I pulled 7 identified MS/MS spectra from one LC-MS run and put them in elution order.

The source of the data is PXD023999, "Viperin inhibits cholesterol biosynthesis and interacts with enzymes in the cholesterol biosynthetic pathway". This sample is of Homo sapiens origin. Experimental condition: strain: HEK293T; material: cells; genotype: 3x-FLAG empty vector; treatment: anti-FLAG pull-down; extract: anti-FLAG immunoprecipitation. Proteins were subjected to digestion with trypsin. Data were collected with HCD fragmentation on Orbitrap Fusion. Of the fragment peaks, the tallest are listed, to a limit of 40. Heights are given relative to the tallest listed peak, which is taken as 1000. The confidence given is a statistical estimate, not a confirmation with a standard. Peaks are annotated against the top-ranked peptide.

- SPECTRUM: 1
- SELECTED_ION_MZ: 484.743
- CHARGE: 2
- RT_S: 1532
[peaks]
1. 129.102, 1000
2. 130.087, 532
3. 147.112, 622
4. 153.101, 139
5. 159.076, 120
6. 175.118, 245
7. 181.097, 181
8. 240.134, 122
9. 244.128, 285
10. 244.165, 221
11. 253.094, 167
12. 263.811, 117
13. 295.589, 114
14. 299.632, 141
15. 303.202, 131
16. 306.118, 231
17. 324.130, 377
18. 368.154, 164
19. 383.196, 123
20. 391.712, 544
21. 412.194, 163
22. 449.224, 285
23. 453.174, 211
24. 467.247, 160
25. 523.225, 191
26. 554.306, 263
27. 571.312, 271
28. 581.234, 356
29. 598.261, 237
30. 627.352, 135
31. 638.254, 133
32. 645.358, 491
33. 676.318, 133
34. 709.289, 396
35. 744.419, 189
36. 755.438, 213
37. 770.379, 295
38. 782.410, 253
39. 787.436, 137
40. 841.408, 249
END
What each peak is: y1-H2O 129.102; y1 147.112; y6++ 391.712; y1-NH3 130.087; y5 645.358; b6 709.289; b3 324.130; b5 581.234; y7++ 449.224; y6 782.410; b3-H2O 306.118; b4 453.174; internal HEQQ 523.225; internal DH 253.094; y5-H2O 627.352; y6-NH3++ 383.196; a2 159.076
Interpretation: ADHEQQIK
Conf.: confident, 99%
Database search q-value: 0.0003
Organism: Homo sapiens
Observed mass: 967.471 Da

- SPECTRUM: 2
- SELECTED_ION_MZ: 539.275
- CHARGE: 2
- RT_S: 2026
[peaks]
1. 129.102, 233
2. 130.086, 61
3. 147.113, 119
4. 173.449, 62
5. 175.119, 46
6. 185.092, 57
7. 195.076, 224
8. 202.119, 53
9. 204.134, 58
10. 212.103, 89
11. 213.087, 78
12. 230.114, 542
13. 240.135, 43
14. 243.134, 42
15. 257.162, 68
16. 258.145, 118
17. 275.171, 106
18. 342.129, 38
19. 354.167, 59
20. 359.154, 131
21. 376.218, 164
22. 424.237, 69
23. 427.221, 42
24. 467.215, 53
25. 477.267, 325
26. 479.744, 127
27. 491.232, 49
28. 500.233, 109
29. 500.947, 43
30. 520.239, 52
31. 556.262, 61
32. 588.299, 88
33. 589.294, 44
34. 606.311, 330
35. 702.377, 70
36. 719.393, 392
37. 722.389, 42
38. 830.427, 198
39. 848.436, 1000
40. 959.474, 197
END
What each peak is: y7 848.436; b2 230.114; y6 719.393; y5 606.311; y4 477.267; y1-H2O 129.102; y7-H2O 830.427; y8-NH3 959.474; y3 376.218; b3 359.154; y8-H2O++ 479.744; y1 147.113; y2-NH3 258.145; internal QELE 500.233; y2 275.171; b2-H2O 212.103; y5-H2O 588.299; b2-NH3 213.087; y2-H2O 257.162; y1-NH3 130.086; a2 202.119; internal EL 243.134; b3-NH3 342.129
Interpretation: TQELETTQK
Conf.: confident, 99%
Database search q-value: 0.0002
Organism: Homo sapiens
Observed mass: 1076.535 Da

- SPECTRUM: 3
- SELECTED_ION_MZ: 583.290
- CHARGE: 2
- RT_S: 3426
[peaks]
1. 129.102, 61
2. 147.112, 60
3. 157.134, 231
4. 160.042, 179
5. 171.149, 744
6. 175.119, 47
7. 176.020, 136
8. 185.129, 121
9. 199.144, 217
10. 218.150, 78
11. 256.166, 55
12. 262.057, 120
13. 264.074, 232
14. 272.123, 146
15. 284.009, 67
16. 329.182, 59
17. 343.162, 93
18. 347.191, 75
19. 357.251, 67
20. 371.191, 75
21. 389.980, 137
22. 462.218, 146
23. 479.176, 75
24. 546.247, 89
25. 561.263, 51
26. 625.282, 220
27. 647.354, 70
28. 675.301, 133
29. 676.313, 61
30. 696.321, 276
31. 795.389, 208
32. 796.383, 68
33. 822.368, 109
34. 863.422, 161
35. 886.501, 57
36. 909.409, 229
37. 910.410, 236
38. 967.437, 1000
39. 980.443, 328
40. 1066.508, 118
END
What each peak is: y9 967.437; a2 171.149; y6 696.321; y8 910.410; y5 625.282; b2 199.144; y7 795.389; y4 462.218; internal VGD 272.123; y10 1066.508; internal GDVA 343.162; y2 218.150; internal AYDE 479.176; y3 347.191; b4 371.191; y1-H2O 129.102; y1 147.112; y3-H2O 329.182; b3 256.166
Interpretation: VVGDVAYDEAK
Conf.: confident, 99%
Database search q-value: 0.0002
Organism: Homo sapiens
Observed mass: 1164.565 Da
Likely interfering peptide: ALASFNQEER/2 at m/z 582.79, with y1 175.119; b2 185.129; y4 561.263; y5 675.301; y6 822.368; y7 909.409; y8 980.443

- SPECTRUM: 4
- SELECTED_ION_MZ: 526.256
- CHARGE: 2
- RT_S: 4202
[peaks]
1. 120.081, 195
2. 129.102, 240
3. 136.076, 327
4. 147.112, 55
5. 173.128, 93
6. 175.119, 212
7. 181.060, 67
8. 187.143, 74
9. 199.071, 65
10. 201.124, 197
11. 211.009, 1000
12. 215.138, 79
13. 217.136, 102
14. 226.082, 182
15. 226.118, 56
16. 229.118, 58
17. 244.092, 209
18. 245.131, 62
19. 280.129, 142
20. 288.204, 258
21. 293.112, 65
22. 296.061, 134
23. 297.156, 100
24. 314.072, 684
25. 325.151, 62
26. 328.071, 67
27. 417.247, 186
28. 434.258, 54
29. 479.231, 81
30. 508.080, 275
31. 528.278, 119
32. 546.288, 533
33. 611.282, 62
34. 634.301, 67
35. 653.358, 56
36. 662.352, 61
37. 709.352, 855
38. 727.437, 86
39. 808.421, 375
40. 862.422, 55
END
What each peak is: y5 709.352; y4 546.288; y6 808.421; Y immonium 136.076; y2 288.204; y1 175.119; b2 244.092; y3 417.247; b2-H2O 226.082; y4-H2O 528.278; internal YE 293.112; b3-H2O 325.151
Interpretation: ENVYEELR
Conf.: confident, 99%
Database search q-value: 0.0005
Organism: Homo sapiens
Observed mass: 1050.497 Da

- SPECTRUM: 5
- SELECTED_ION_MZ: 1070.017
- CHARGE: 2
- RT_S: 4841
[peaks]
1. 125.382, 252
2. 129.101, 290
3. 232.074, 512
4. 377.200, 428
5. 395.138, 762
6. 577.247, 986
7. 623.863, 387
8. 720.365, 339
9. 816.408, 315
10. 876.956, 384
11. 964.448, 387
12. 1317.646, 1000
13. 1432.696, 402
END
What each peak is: y11 1317.646; b5-H2O 577.247; b3 395.138; b2 232.074; y3 377.200; y8 964.448; y6 720.365; y14++ 816.408; y1-H2O 129.101
Interpretation: AC(cam)YLSINPQKDETLETEK
Conf.: fairly confident, 90%
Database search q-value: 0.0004
Organism: Homo sapiens
Observed mass: 2138.019 Da

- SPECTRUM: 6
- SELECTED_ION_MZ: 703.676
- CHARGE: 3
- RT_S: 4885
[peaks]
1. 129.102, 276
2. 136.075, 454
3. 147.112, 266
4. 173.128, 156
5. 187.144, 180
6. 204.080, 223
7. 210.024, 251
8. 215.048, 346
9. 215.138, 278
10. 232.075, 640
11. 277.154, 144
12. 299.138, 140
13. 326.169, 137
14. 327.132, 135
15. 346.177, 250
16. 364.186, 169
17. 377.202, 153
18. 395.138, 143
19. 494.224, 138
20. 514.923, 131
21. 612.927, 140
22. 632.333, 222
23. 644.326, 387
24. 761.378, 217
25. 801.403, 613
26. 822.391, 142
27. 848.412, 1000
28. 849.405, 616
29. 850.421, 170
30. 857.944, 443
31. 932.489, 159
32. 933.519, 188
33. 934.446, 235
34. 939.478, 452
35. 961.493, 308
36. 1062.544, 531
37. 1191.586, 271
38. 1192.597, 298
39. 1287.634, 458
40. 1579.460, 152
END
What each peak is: b2 232.075; y14++ 801.403; y9 1062.544; y11 1287.634; Y immonium 136.075; y16++ 939.478; y15++ 857.944; y11++ 644.326; y1-H2O 129.102; y1 147.112; internal YLS-H2O 346.177; y8 934.446; a2 204.080; internal YLS 364.186; y3 377.202; internal YL 277.154; b3 395.138; b7 822.391
Interpretation: AC(cam)YLSINPQKDEALETEK
Conf.: fairly confident, 90%
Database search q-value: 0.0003
Organism: Homo sapiens
Observed mass: 2108.006 Da

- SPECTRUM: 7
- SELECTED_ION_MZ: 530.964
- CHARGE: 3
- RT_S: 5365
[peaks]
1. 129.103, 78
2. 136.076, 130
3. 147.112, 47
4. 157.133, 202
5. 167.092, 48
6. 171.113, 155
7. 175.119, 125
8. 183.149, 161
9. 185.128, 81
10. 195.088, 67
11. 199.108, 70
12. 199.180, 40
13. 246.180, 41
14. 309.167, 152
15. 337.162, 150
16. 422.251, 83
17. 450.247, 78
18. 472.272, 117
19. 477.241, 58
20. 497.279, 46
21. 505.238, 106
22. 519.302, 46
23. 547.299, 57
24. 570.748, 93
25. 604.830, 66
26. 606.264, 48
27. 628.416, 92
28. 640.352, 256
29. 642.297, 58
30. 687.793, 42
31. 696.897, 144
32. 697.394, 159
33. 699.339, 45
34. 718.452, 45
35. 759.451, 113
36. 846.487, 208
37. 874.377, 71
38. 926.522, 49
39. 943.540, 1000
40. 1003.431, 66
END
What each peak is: y8 943.540; y12++ 640.352; y7 846.487; internal IA-CO 157.133; y13++ iso1 697.394; a2 171.113; internal AAGH 337.162; y13++ 696.897; y1 175.119; y8++ 472.272; y6 759.451; y5 628.416; internal IA 185.128; b2 199.108; internal GH 195.088; y11++ 604.830; internal PIAAGH 547.299; y8-NH3 926.522; internal GH-CO 167.092; y14+++ 497.279
Interpretation: TPIAAGHPSMNLLLR
Conf.: confident, 99%
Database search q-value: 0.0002
Organism: Homo sapiens
Observed mass: 1589.870 Da